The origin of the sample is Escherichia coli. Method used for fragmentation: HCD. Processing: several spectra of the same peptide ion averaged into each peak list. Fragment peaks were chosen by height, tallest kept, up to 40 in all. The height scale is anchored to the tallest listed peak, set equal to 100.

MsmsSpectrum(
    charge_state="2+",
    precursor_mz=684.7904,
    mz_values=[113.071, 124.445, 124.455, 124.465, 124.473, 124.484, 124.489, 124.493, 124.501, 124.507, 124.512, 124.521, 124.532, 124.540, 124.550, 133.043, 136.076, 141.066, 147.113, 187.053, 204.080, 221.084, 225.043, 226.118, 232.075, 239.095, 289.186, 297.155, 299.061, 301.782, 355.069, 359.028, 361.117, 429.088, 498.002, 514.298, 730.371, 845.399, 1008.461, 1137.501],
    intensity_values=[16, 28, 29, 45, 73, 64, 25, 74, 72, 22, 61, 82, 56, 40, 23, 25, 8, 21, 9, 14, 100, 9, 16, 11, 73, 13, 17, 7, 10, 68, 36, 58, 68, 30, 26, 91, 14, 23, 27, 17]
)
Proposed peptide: C(+57.02)AEYDTDPQAAK (confidence 99%)
Modified residues: carbamidomethylation on C1 | Bonds covered: 7 of 11 | Organism: Escherichia coli
Fragment annotation:
147.113  y1+
289.186  y3+
514.298  y5+
730.371  y7+
845.399  y8+
1008.461  y9+
1137.501  y10+
232.075  b2+
361.117  b3+
133.043  a1+
204.080  a2+
297.155  internal PQA
136.076  imm(Y)